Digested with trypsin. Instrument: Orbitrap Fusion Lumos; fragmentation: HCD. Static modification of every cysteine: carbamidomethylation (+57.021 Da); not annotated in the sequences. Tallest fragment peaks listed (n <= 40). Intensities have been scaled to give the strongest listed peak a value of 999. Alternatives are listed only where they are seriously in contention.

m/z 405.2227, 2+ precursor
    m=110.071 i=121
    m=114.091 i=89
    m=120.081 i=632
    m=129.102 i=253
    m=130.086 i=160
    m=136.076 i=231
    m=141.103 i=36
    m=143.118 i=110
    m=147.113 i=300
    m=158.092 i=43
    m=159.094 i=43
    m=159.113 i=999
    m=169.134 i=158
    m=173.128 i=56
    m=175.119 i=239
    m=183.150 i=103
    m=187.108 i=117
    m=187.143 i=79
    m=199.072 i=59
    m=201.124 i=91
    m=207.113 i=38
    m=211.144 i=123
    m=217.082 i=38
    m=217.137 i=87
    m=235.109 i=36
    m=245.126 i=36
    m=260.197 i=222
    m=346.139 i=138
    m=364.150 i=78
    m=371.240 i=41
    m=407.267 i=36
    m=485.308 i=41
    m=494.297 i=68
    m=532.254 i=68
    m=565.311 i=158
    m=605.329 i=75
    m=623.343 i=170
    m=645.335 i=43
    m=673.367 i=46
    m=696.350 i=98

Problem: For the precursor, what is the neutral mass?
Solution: Computed: 808.431 Da. Method: (m/z − 1.00728) × 2.

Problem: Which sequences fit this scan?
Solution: SVESFLK
Match confidence: 0.99

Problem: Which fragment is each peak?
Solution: 120.081: imm F; 129.102: y1-H2O; 130.086: y1-NH3; 147.113: y1; 159.113: a2; 187.108: b2; 199.072: internal ES-H2O; 207.113: internal SF-CO; 217.082: internal ES; 235.109: internal SF; 260.197: y2; 346.139: internal ESF-H2O; 364.150: internal ESF; 407.267: y3; 494.297: y4; 605.329: y5-H2O; 623.343: y5